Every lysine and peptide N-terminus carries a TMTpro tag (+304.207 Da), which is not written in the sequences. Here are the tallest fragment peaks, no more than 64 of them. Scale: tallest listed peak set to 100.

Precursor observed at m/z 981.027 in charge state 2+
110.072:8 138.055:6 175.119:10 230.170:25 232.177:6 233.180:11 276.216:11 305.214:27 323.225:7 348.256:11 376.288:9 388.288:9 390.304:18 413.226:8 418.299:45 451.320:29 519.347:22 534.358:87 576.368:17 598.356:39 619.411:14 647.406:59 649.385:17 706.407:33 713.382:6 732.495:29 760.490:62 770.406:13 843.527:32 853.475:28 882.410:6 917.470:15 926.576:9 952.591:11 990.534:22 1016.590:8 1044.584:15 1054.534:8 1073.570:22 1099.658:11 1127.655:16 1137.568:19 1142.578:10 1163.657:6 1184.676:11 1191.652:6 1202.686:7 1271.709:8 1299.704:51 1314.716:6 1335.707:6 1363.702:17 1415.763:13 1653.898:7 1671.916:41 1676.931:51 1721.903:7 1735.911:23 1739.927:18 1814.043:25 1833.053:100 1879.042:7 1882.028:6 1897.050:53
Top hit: LTGAIMHYGN[Deamidated]M[Oxidation]K, probability 0.99
PTMs: deamidation on N10 and oxidation on M11
Molecular formula: C74[13C]14H143N17[15N]4O24S2
Bonds covered: 9 of 11
From protein: Myosin-6 (MYH6, P13533)
Organism: Homo sapiens
Residues the ladder does not order: M6-Y8
Identified fragments: 534.358 [y2-CH4SO], 760.490 [b5], 647.406 [b4], 418.299 [b1], 598.356 [y2], 706.407 [y4-CH4SO], 732.495 [a5], 451.320 [y1], 305.214 [whole tag], 519.347 [b2], 1137.568 [y7-CH4SO], 390.304 [a1], 649.385 [y3-CH4SO], 1363.702 [b10], 576.368 [b3], 619.411 [a4], 770.406 [y4], 110.072 [imm H], 1335.707 [a10], 1163.657 [a8], 713.382 [y3], 1191.652 [b8]

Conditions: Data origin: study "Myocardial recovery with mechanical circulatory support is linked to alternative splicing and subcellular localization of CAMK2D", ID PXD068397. The material is from Homo sapiens. Digestion was done with trypsin. The measurements were made on Q Exactive HF-X. Fragments with a clear isotope pattern were recalculated as singly charged ions.